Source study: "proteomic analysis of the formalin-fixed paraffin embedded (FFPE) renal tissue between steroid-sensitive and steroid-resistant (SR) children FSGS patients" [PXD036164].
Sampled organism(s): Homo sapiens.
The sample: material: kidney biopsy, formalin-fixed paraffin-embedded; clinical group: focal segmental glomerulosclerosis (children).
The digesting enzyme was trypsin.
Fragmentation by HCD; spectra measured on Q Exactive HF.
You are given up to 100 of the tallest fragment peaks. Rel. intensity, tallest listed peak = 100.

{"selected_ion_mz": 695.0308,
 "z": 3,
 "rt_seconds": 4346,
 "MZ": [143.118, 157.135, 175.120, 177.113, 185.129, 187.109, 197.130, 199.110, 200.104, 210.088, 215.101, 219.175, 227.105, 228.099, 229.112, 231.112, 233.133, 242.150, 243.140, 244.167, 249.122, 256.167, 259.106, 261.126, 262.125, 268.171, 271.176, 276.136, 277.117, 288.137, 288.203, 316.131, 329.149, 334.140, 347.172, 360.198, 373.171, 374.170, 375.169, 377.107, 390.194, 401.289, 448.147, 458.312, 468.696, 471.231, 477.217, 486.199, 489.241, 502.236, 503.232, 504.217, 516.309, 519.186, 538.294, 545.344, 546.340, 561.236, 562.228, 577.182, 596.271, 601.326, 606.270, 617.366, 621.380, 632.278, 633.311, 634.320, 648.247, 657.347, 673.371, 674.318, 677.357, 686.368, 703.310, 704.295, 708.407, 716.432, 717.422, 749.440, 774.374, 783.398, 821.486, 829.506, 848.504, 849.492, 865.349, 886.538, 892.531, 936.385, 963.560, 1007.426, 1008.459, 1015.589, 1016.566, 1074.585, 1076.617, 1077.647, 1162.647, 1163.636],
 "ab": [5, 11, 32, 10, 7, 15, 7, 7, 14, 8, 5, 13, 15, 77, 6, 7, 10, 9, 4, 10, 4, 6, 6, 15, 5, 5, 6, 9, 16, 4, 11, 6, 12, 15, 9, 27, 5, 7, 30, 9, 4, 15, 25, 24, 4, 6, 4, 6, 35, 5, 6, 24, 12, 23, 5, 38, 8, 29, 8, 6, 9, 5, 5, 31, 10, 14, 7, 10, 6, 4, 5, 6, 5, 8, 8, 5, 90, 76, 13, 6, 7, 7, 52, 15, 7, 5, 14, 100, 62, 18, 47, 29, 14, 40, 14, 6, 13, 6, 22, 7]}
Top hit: M[Oxidation]LVEPAC[Trioxidation]GAALAAIYSGLLR (highly likely, 85%)
Mods: oxidation on M1 and trioxidation on C7
Chemical formula: C90H151N23O29S2
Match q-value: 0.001
Precursor neutral mass: 2082.071 Da
Ion assignments:
708.41: y6
892.53: y8
821.49: y7
963.56: y9
545.34: y5
489.24: b4
175.12: y1
1007.43: b10
360.20: b3
458.31: y4
936.39: b9
261.13: b2
401.29: y3
200.10: internal GAA
865.35: b8
288.20: y2
233.13: a2
197.13: b2-CH4SO
471.23: b4-H2O
271.18: y2-NH3
256.17: internal AAL